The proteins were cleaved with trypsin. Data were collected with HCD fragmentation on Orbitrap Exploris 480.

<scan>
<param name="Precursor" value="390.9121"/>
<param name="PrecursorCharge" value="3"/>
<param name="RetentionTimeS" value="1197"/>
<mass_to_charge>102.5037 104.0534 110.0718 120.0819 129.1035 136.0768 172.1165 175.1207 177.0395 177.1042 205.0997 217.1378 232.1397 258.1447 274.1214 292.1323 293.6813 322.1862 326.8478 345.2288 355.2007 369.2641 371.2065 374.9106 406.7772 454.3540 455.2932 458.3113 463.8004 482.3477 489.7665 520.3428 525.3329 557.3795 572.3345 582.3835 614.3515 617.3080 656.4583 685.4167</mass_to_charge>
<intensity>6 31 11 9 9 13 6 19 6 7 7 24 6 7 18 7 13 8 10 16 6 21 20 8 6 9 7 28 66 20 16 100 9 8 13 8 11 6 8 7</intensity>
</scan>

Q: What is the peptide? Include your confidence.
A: MLNRVVLIGR - 0.99

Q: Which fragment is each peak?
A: imm. M at 104.0534 | y1 at 175.1207 | a2 at 217.1378 | y2 at 232.1397 | b4^2+ at 258.1447 | y3 at 345.2288 | y7^2+ at 406.7772 | y8-17^2+ at 455.2932 | y4 at 458.3113 | y8^2+ at 463.8004 | y9^2+ at 520.3428 | y5 at 557.3795 | b5 at 614.3515 | y6 at 656.4583